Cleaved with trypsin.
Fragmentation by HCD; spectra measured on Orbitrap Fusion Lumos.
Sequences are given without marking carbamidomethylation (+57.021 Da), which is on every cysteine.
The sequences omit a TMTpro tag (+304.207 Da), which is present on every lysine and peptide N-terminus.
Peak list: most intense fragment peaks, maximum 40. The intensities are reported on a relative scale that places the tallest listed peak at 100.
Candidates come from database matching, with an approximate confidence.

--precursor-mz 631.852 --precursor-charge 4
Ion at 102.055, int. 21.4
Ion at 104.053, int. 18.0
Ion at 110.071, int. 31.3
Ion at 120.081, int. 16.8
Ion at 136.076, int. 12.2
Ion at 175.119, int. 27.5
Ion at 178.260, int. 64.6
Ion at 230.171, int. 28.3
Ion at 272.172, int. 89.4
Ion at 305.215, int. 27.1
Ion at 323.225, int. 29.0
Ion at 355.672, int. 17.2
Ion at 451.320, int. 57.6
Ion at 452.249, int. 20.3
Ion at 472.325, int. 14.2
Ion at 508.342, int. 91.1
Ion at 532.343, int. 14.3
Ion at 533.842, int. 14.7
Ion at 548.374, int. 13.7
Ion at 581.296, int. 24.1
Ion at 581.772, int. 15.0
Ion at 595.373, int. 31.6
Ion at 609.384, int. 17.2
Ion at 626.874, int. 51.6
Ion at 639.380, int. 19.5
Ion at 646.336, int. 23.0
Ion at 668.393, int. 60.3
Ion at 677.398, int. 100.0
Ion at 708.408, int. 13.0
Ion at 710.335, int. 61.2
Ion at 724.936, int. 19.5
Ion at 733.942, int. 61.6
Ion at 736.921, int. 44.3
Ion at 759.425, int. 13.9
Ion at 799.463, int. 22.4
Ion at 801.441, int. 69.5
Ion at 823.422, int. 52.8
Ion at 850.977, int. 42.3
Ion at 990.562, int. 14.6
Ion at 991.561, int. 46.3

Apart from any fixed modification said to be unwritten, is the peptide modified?
No, none.

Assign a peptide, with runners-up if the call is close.
LKSEGETIMSSNMGK 0.99

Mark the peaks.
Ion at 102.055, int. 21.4 [imm E]
Ion at 104.053, int. 18.0 [imm M]
Ion at 110.071, int. 31.3 [none]
Ion at 120.081, int. 16.8 [none]
Ion at 136.076, int. 12.2 [none]
Ion at 175.119, int. 27.5 [none]
Ion at 178.260, int. 64.6 [none]
Ion at 230.171, int. 28.3 [none]
Ion at 272.172, int. 89.4 [none]
Ion at 305.215, int. 27.1 [tag ion]
Ion at 323.225, int. 29.0 [none]
Ion at 355.672, int. 17.2 [none]
Ion at 451.320, int. 57.6 [y(1)]
Ion at 452.249, int. 20.3 [none]
Ion at 472.325, int. 14.2 [none]
Ion at 508.342, int. 91.1 [y(2)]
Ion at 532.343, int. 14.3 [none]
Ion at 533.842, int. 14.7 [b(4)++]
Ion at 548.374, int. 13.7 [none]
Ion at 581.296, int. 24.1 [none]
Ion at 581.772, int. 15.0 [none]
Ion at 595.373, int. 31.6 [none]
Ion at 609.384, int. 17.2 [none]
Ion at 626.874, int. 51.6 [b(6)++]
Ion at 639.380, int. 19.5 [y(3)]
Ion at 646.336, int. 23.0 [none]
Ion at 668.393, int. 60.3 [b(7)-H2O++]
Ion at 677.398, int. 100.0 [b(7)++]
Ion at 708.408, int. 13.0 [none]
Ion at 710.335, int. 61.2 [none]
Ion at 724.936, int. 19.5 [b(8)-H2O++]
Ion at 733.942, int. 61.6 [b(8)++]
Ion at 736.921, int. 44.3 [none]
Ion at 759.425, int. 13.9 [none]
Ion at 799.463, int. 22.4 [b(9)++]
Ion at 801.441, int. 69.5 [none]
Ion at 823.422, int. 52.8 [none]
Ion at 850.977, int. 42.3 [none]
Ion at 990.562, int. 14.6 [none]
Ion at 991.561, int. 46.3 [none]

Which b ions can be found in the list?
b4, b6, b7, b8 and b9.

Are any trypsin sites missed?
missed=1; after K2.